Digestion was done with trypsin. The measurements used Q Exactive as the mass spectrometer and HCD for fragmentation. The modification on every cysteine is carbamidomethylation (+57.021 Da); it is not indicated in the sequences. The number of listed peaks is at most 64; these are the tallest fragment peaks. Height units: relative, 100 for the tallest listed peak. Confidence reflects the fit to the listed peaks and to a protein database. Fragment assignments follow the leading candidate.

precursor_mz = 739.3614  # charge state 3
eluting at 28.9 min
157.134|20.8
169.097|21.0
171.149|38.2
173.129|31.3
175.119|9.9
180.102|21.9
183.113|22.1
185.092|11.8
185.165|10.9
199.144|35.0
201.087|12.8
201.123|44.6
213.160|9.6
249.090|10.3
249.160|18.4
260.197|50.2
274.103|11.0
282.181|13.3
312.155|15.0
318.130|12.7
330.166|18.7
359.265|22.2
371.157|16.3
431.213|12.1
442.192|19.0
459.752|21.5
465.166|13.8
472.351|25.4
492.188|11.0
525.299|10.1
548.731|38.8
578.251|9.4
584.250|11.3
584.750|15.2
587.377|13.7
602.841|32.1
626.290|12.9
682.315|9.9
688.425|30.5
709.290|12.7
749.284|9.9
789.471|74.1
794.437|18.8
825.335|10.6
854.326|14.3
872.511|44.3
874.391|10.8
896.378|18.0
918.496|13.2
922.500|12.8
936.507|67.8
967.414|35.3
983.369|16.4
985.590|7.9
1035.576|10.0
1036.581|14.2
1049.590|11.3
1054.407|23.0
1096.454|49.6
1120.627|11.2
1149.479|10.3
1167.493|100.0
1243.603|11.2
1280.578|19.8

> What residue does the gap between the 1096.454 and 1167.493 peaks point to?
Gap: 71.039 | Match: alanine (A) | Residue mass: 71.037

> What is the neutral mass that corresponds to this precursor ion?
A neutral mass of 2215.062 Da follows from (m/z − 1.00728) × 3.

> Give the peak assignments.
260.20 [y2 +LK], 359.27 [y3 +V], 472.35 [y4 +L], 587.38 [y5 +D], 688.43 [y6 +T], 789.47 [y7 +T], 936.51 [y8 +M[+15.9949]], 1049.59 [y9 +I], 525.30 [y9²⁺], 1120.63 [y10 +A], 201.12 [b2 +LS], 330.17 [b3 +E], 825.34 [b8], 896.38 [b9 +A], 967.41 [b10 +A], 1096.45 [b11 +E], 548.73 [b11²⁺], 1167.49 [b12 +A], 584.25 [b12²⁺], 1280.58 [b13 +I], 872.51 [y8-CH4SO], 918.50 [y8-H2O], 459.75 [y8-H2O²⁺], 985.59 [y9-CH4SO], 183.11 [b2-H2O], 312.16 [b3-H2O], 1149.48 [b12-H2O], 173.13 [a2], 185.17 [LV-CO internal], 201.09 [AE internal], 213.16 [LV internal], 249.09 [M[+15.9949]T internal], 318.13 [TTD internal], 431.21 [TTDL internal], 465.17 [M[+15.9949]TTD internal], 584.75 [b12²⁺+i]

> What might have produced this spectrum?
LSEEGGHDAAEAIM[+15.9949]TTDLVLK, probability 0.99

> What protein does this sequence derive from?
Arginine biosynthesis bifunctional protein ArgJ (argJ, A3DBJ3, Acetivibrio thermocellus), residues 137 to 157.

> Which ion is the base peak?
Peak at m/z 1167.493, assigned b12: the first 12 residues (LSEEGGHDAAEA), charge 1+.

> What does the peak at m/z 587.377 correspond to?
m/z 587.377 is y5: the last 5 residues (DLVLK), charge 1+.

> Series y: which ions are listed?
y2, y3, y4, y5, y6, y7, y8, y9 and y10.